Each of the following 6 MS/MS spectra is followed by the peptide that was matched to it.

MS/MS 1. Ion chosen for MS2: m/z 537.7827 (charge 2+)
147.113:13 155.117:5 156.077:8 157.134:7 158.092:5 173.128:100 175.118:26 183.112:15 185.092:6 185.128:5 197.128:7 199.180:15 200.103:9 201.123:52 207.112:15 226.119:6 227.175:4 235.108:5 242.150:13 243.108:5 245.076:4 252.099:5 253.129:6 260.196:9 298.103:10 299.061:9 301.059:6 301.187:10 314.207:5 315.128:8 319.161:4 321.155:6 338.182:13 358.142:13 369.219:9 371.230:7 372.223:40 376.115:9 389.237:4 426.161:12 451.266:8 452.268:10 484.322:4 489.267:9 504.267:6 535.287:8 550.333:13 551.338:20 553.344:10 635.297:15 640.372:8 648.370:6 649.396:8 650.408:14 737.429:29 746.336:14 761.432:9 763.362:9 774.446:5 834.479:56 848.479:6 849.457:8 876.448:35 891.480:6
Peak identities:
m/z 158.092: y1-NH3
m/z 175.118: y1
m/z 298.103: b3
m/z 321.155: y2-NH3
m/z 338.182: y2
m/z 389.237: y6(2+)
m/z 426.161: b4
m/z 451.266: y3
m/z 550.333: y4
m/z 649.396: y5
Possible identities:
- (-17.03)-QDAQVVLYR - fairly high
Monoisotopic mass: 1073.5506 Da
Error: +0.3 ppm
Bond coverage: 6 of 8
Stretches of unproven order: Q1-A3

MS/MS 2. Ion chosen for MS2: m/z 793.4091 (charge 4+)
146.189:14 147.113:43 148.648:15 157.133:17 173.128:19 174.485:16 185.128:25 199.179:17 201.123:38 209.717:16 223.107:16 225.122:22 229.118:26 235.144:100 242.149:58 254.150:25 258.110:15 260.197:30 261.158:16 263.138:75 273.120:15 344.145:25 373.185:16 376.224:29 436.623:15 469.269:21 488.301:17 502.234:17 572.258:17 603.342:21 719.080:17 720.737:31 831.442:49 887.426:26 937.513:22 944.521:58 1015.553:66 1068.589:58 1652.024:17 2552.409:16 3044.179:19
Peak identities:
m/z 147.113: y1
m/z 157.133: internal LA-CO
m/z 173.128: internal SL-CO
m/z 185.128: internal LA
m/z 201.123: internal SL
m/z 229.118: internal LD
m/z 235.144: a2
m/z 258.110: internal QE
m/z 260.197: y2
m/z 263.138: b2
m/z 344.145: internal DLD
m/z 373.185: internal PFQ
m/z 376.224: b3
m/z 488.301: y4
m/z 603.342: y5
m/z 831.442: y7
m/z 944.521: y8
m/z 1015.553: y9
Possible identities:
- VYLASLETLDNGKPFQESYALDLDEVIK - fairly high
Monoisotopic mass: 3169.6071 Da
Error: +0.1 ppm
Bond coverage: 9 of 27
Stretches of unproven order: V1-Y2, A4-Y19, D22-L23, E25-V26

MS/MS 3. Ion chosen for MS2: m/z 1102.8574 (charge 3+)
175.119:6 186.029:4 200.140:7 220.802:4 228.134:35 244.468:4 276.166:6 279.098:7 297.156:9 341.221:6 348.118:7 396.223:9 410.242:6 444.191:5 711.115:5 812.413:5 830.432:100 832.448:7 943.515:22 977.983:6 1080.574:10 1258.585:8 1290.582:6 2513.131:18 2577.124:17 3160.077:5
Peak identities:
m/z 175.119: y1
m/z 200.140: a2
m/z 228.134: b2
m/z 276.166: y2
m/z 341.221: b3
m/z 410.242: b4-H2O
m/z 812.413: y7-H2O
m/z 830.432: y7
m/z 943.515: y8
m/z 1080.574: y9
Possible identities:
- LNLSVTTPYNADFDGDEM(+15.99)NLHLPQSLETR - fairly high
Monoisotopic mass: 3305.5510 Da
Error: -0.2 ppm
Bond coverage: 7 of 28
Stretches of unproven order: L1-N2, S4-L20, P23-E27

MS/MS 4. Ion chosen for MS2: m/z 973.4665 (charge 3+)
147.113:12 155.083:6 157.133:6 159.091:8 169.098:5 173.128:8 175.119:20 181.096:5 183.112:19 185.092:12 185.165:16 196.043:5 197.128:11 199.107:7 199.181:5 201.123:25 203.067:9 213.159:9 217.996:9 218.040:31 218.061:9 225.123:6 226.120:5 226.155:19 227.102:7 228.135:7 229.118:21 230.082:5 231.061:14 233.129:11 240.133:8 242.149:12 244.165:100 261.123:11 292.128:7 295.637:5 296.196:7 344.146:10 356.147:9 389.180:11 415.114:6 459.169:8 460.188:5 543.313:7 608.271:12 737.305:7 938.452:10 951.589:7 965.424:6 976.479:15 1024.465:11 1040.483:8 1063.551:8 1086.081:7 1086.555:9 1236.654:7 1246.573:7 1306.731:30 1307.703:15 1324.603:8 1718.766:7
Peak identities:
m/z 147.113: y1
m/z 201.123: a2
m/z 226.155: y2-H2O
m/z 229.118: b2
m/z 244.165: y2
m/z 296.196: internal PVV
m/z 344.146: b3
m/z 356.147: internal PEE
m/z 459.169: b4
m/z 543.313: y5
m/z 608.271: internal PSFFE
m/z 951.589: y9
m/z 1086.081: y19(2+)
m/z 1306.731: y12
Possible identities:
- LDDDSDSPSFFEEKPEEPVVLALDPK - fairly high
Monoisotopic mass: 2917.3757 Da
Error: +0.7 ppm
Bond coverage: 9 of 25
Stretches of unproven order: L1-D2, S5-S7, P8-K14, P15-E17, P18-L21, A22-D24

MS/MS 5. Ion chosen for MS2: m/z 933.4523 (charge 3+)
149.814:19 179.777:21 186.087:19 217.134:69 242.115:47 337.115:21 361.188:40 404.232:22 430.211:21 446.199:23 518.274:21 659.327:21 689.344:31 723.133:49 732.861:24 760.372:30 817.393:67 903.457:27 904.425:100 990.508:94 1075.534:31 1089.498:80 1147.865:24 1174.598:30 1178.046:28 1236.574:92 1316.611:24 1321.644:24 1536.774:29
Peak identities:
m/z 186.087: internal GQ
m/z 242.115: b3
m/z 361.188: internal NFV
m/z 404.232: y3
m/z 446.199: b5
m/z 518.274: y4
m/z 659.327: y13-H2O(2+)
m/z 689.344: y6
m/z 732.861: y14-H2O(2+)
m/z 760.372: y7
m/z 817.393: y8
m/z 904.425: y9
m/z 990.508: b9
m/z 1089.498: y11
m/z 1236.574: y12
Possible identities:
- SGPFGQIFRPDNFVFGQSGAGNNWAK - fairly high
Monoisotopic mass: 2797.3361 Da
Error: -0.4 ppm
Bond coverage: 11 of 25
Stretches of unproven order: S1-P3, F4-G5, Q6-R9, P10-V14, G16-Q17, G21-N22, W24-K26

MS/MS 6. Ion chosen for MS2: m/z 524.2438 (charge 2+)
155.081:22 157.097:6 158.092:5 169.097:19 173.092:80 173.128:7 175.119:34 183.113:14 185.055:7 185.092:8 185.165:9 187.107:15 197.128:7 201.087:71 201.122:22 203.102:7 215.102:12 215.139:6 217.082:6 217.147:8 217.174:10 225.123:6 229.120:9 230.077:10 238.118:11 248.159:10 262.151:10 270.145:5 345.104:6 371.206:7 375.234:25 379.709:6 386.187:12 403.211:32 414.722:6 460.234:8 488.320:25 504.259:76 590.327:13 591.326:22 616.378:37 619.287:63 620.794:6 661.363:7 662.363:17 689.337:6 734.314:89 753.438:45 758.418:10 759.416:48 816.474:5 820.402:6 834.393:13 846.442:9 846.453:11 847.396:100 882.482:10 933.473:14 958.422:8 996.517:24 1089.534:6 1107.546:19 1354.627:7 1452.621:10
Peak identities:
m/z 158.092: y1-NH3
m/z 173.092: a2
m/z 175.119: y1
m/z 201.087: b2
m/z 201.122: internal LD-CO
m/z 217.082: internal DT
m/z 229.120: internal LD
m/z 386.187: y3-NH3
m/z 403.211: y3
m/z 504.259: y4
m/z 619.287: y5
m/z 734.314: y6
m/z 847.396: y7
m/z 958.422: y8-H2O
Possible identities:
- AELDDTPMR - high
Monoisotopic mass: 1046.4703 Da
Error: +2.7 ppm
Bond coverage: 6 of 8
Stretches of unproven order: A1-E2, P7-M8

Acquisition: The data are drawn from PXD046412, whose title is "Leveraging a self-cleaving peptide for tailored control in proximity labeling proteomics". The biological source of the sample is Homo sapiens. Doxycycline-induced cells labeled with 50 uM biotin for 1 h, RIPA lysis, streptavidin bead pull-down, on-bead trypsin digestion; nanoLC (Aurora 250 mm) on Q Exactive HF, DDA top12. Digestion enzyme: trypsin. Source instrument: Q Exactive HF. These are deconvoluted peaks, so an ion of higher charge, the precursor included, can appear at its 1+ m/z.